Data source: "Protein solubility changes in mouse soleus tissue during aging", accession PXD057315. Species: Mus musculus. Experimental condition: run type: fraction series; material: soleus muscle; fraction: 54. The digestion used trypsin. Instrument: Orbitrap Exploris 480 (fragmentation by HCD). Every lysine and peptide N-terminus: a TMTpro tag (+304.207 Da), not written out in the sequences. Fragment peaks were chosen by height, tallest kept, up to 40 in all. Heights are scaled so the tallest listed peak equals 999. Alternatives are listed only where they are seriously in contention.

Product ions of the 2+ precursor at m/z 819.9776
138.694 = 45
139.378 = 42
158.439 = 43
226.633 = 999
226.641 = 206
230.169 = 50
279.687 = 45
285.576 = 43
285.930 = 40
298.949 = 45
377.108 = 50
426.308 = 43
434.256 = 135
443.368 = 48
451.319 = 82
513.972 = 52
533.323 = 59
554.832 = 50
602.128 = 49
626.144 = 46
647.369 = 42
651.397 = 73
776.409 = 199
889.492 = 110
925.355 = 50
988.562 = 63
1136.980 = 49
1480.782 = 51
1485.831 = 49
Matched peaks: 434.256 b1+ | 451.319 y1+ | 533.323 b2+ | 651.397 y3+ | 776.409 b5+ | 889.492 b6+ | 988.562 b7+
Possible sequences:
1) EVGADLVEAK | very high, 99%
Modifications: only the fixed ones | Chemical formula: C60[13C]14H125N13[15N]4O23 | Precursor mass error: -4.8 ppm | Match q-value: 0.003 | Protein match: AMP deaminase 1 (Ampd1, Q3V1D3) | Position in protein: 407-416 | Species: Mus musculus